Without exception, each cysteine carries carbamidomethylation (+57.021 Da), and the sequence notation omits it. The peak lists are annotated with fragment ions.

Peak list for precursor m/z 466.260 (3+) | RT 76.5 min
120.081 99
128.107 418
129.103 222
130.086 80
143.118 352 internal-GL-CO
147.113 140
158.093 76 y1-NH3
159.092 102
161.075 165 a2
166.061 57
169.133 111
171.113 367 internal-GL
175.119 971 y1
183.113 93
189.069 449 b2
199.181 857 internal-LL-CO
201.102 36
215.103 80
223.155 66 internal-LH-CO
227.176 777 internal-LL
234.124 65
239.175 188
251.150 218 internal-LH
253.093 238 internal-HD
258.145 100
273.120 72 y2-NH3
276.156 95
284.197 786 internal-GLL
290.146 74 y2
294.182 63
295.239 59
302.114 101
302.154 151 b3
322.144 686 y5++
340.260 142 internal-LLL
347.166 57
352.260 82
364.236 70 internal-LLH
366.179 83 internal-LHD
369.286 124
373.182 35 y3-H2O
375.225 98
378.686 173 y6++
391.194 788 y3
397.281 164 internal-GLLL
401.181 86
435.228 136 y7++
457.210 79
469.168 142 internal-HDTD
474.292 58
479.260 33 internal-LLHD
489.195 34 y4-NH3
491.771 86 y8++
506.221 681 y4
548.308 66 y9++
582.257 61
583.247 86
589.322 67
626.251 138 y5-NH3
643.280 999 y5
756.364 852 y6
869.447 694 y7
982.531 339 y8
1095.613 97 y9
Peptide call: MGLLLLLHDTDR
ID confidence: 99%
Other possibilities: nothing close
Molecular formula: C61H105N17O18S; Theoretical neutral mass: 1395.7544 Da; Share of listed intensity explained: 81%; Precursor neutral mass: 1395.758 Da; Residues whose order the peaks leave open: M1-G2

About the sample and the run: Enzymatic digestion was performed using trypsin. The fragmentation method was HCD, and the measurements were made on Q Exactive.